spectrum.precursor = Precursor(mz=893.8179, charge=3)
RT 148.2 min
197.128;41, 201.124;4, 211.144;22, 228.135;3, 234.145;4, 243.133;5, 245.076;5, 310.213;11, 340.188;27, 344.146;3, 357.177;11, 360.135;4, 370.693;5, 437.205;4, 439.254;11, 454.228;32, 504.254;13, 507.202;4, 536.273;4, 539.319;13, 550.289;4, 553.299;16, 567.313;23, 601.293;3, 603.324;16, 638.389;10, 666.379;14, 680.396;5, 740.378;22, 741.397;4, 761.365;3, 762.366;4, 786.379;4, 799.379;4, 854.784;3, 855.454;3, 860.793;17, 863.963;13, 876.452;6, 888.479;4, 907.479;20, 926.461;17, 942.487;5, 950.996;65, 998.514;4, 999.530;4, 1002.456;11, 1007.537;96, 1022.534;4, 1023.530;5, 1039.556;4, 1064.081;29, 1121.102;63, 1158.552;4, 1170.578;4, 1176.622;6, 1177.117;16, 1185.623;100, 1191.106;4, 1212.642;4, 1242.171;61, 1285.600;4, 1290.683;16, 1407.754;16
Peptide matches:
1) VPIENIISSYRPGTLLWHVSNQR | 99%
Calculated monoisotopic mass: 2678.4293 Da | Explained intensity: 86% | Protein match: Integrin alpha-IIb (Itga2b, Q9QUM0) | Order not fixed by the main ion series: Y10-R11, P12-L16, S20-R23
Identified fragments: b2 197.13 | int(IS) 201.12 | int(PI) 211.14 | int(NI) 228.14 | int(IE) 243.13 | b3 310.21 | int(PIE) 340.19 | int(IEN) 357.18 | y6²⁺ 370.69 | b4 439.25 | int(PIEN) 454.23 | y4 504.25 | b5-NH3 536.27 | b5 553.30 | int(PIENI) 567.31 | y5 603.32 | a6 638.39 | b6 666.38 | int(PIENII) 680.40 | y6 740.38 | y14-NH3²⁺ 855.45 | y22³⁺ 860.79 | y14²⁺ 863.96 | y15²⁺ 907.48 | y7 926.46 | y16-NH3²⁺ 942.49 | y16²⁺ 951.00 | y17²⁺ 1007.54 | y18²⁺ 1064.08 | y19²⁺ 1121.10 | y20-H2O²⁺ 1176.62 | y20-NH3²⁺ 1177.12 | y20²⁺ 1185.62 | y21²⁺ 1242.17 | y22²⁺ 1290.68 | y12 1407.75

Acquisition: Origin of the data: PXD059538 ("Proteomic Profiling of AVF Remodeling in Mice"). Taxon: Mus musculus. Sample conditions: material: inferior vena cava tissue; time: postoperative day 7. Protease for the digest: trypsin. Which instrument? Q Exactive HF.